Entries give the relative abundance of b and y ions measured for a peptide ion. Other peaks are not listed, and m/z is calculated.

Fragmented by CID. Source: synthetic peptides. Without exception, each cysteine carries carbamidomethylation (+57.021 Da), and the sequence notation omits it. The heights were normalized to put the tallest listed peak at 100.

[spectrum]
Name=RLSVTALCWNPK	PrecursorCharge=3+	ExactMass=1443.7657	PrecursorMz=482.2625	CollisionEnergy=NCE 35
m/e | Abund | Annotation
:--- | :--- | :---
147.113 | 2 | y1
179.116 | 1 | b3^2+
244.166 | 12 | y2
270.192 | 4 | b2
272.648 | 4 | y4^2+
279.174 | 1 | b5^2+
314.692 | 12 | b6^2+
352.663 | 37 | y5^2+
357.224 | 5 | b3
358.208 | 22 | y3
371.235 | 92 | b7^2+
409.205 | 48 | y6^2+
444.723 | 22 | y7^2+
451.250 | 55 | b8^2+
456.293 | 7 | b4
495.247 | 5 | y8^2+
544.288 | 98 | y4
544.289 | 98 | b9^2+
557.341 | 12 | b5
588.298 | 2 | y10^2+
601.311 | 37 | b10^2+
628.378 | 75 | b6
644.840 | 5 | y11^2+
649.837 | 4 | b11^2+
704.318 | 100 | y5
741.462 | 20 | b7
817.403 | 15 | y6
888.440 | 3 | y7
901.492 | 4 | b8
989.487 | 1 | y8

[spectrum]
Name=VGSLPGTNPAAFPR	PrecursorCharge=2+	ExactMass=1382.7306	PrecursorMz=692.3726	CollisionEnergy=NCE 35
m/e | Abund | Annotation
:--- | :--- | :---
244.129 | 4 | b3
272.172 | 9 | y2
357.213 | 8 | b4
386.709 | 1 | y7^2+
419.240 | 13 | y3
437.233 | 1 | y8^2+
454.266 | 1 | b5
465.743 | 1 | y9^2+
490.277 | 3 | y4
511.287 | 1 | b6
514.270 | 83 | y10^2+
561.314 | 2 | y5
570.812 | 11 | y11^2+
612.335 | 3 | b7
614.328 | 2 | y12^2+
642.838 | 2 | y13^2+
658.367 | 21 | y6
726.378 | 4 | b8
772.410 | 9 | y7
823.431 | 1 | b9
873.458 | 3 | y8
894.468 | 2 | b10
930.479 | 7 | y9
965.505 | 9 | b11
1027.532 | 100 | y10
1112.573 | 8 | b12
1140.616 | 1 | y11
1209.626 | 2 | b13
1227.648 | 1 | y12
1284.670 | 1 | y13

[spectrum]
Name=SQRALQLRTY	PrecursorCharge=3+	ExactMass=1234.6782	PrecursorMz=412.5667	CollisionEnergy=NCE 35
m/e | Abund | Annotation
:--- | :--- | :---
182.081 | 10 | y1
186.603 | 2 | b3^2+
216.098 | 9 | b2
222.122 | 4 | b4^2+
276.661 | 7 | y4^2+
278.664 | 30 | b5^2+
283.129 | 5 | y2
340.690 | 11 | y5^2+
342.693 | 26 | b6^2+
372.199 | 7 | b3
397.232 | 9 | y6^2+
399.235 | 7 | b7^2+
432.751 | 1 | y7^2+
439.230 | 23 | y3
443.236 | 10 | b4
477.286 | 15 | b8^2+
510.801 | 65 | y8^2+
527.809 | 18 | b9^2+
552.314 | 100 | y4
556.320 | 22 | b5
574.830 | 11 | y9^2+
680.373 | 42 | y5
684.379 | 6 | b6
793.457 | 1 | y6
797.463 | 1 | b7
864.494 | 1 | y7

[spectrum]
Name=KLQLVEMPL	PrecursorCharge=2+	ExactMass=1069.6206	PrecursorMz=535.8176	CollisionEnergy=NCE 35
m/e | Abund | Annotation
:--- | :--- | :---
229.155 | 81 | y2
242.168 | 1 | b4^2+
242.186 | 1 | b2
356.224 | 1 | b6^2+
360.195 | 27 | y3
370.245 | 5 | b3
421.744 | 2 | b7^2+
470.270 | 19 | b8^2+
483.329 | 9 | b4
489.238 | 38 | y4
582.397 | 69 | b5
588.306 | 6 | y5
701.390 | 5 | y6
711.440 | 29 | b6
829.449 | 2 | y7
842.480 | 100 | b7
939.533 | 2 | b8
942.533 | 1 | y8

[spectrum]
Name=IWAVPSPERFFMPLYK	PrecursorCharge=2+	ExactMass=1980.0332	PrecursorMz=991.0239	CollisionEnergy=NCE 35
m/e | Abund | Annotation
:--- | :--- | :---
300.171 | 6 | b2
310.176 | 5 | y2
371.208 | 18 | b3
423.260 | 2 | y3
470.276 | 5 | b4
518.782 | 1 | b9^2+
520.313 | 31 | y4
551.299 | 1 | y8^2+
567.329 | 2 | b5
592.317 | 1 | b10^2+
615.821 | 2 | y9^2+
651.353 | 6 | y5
654.361 | 1 | b6
664.347 | 6 | y10^2+
665.851 | 2 | b11^2+
731.371 | 7 | b12^2+
751.414 | 11 | b7
756.389 | 38 | y12^2+
779.897 | 5 | b13^2+
798.422 | 6 | y6
805.924 | 10 | y13^2+
836.439 | 5 | b14^2+
841.442 | 17 | y14^2+
880.456 | 5 | b8
917.971 | 11 | b15^2+
934.482 | 22 | y15^2+
945.490 | 11 | y7
1036.557 | 2 | b9
1101.591 | 8 | y8
1183.626 | 3 | b10
1230.634 | 2 | y9
1327.687 | 8 | y10
1330.694 | 13 | b11
1414.719 | 4 | y11
1461.735 | 82 | b12
1511.771 | 100 | y12
1558.787 | 1 | b13
1610.840 | 5 | y13
1671.872 | 21 | b14
1681.877 | 5 | y14
1834.935 | 8 | b15

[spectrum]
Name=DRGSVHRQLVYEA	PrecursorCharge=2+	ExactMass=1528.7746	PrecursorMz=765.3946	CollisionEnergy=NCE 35
m/e | Abund | Annotation
:--- | :--- | :---
219.098 | 1 | y2
272.135 | 1 | b2
329.157 | 1 | b3
382.161 | 1 | y3
404.712 | 2 | b7^2+
416.189 | 1 | b4
468.742 | 3 | b8^2+
481.229 | 1 | y4
508.270 | 2 | y8^2+
515.257 | 1 | b5
525.284 | 3 | b9^2+
557.804 | 2 | y9^2+
574.818 | 4 | b10^2+
594.313 | 1 | y5
652.316 | 3 | b6
656.349 | 5 | b11^2+
707.881 | 100 | y12^2+
720.871 | 30 | b12^2+
722.372 | 5 | y6
808.417 | 2 | b7
878.473 | 3 | y7
936.476 | 1 | b8
1015.532 | 2 | y8
1114.600 | 2 | y9
1148.628 | 1 | b10
1201.632 | 1 | y10
1258.654 | 7 | y11
1311.692 | 1 | b11

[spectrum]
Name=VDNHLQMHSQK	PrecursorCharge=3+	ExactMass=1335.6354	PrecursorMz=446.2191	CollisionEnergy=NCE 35
m/e | Abund | Annotation
:--- | :--- | :---
138.089 | 1 | y2^2+
147.113 | 4 | y1
215.103 | 11 | b2
250.135 | 4 | y4^2+
275.171 | 2 | y2
290.148 | 2 | b5^2+
315.655 | 7 | y5^2+
354.177 | 8 | b6^2+
362.203 | 15 | y3
379.684 | 9 | y6^2+
419.697 | 18 | b7^2+
436.226 | 43 | y7^2+
466.204 | 6 | b4
488.227 | 10 | b8^2+
499.262 | 15 | y4
504.756 | 26 | y8^2+
531.743 | 43 | b9^2+
561.777 | 100 | y9^2+
579.289 | 6 | b5
595.772 | 24 | b10^2+
619.291 | 72 | y10^2+
630.303 | 14 | y5
707.347 | 5 | b6
758.361 | 5 | y6
838.388 | 3 | b7
871.445 | 3 | y7
975.447 | 1 | b8
1008.504 | 1 | y8
1062.479 | 1 | b9
1122.547 | 1 | y9

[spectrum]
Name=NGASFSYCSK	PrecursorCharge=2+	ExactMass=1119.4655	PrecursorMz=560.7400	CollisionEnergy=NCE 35
m/e | Abund | Annotation
:--- | :--- | :---
172.072 | 7 | b2
234.145 | 6 | y2
243.109 | 27 | b3
322.639 | 1 | y5^2+
330.141 | 14 | b4
394.175 | 9 | y3
396.173 | 2 | y6^2+
439.689 | 4 | y7^2+
475.208 | 3 | y8^2+
477.209 | 5 | b5
503.719 | 8 | y9^2+
557.239 | 1 | y4
644.271 | 48 | y5
727.305 | 3 | b7
791.339 | 64 | y6
878.371 | 100 | y7
887.335 | 5 | b8
949.408 | 10 | y8
974.367 | 4 | b9
1006.430 | 3 | y9

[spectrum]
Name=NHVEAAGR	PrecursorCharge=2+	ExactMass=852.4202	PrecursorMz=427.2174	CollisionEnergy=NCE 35
m/e | Abund | Annotation
:--- | :--- | :---
175.119 | 7 | y1
232.140 | 3 | y2
252.109 | 65 | b2
252.132 | 65 | y5^2+
276.132 | 1 | b5^2+
301.666 | 1 | y6^2+
303.178 | 5 | y3
340.162 | 2 | b7^2+
351.178 | 32 | b3
370.196 | 39 | y7^2+
374.215 | 13 | y4
480.220 | 7 | b4
503.257 | 57 | y5
551.257 | 2 | b5
602.326 | 100 | y6
622.294 | 3 | b6
679.316 | 4 | b7
739.385 | 2 | y7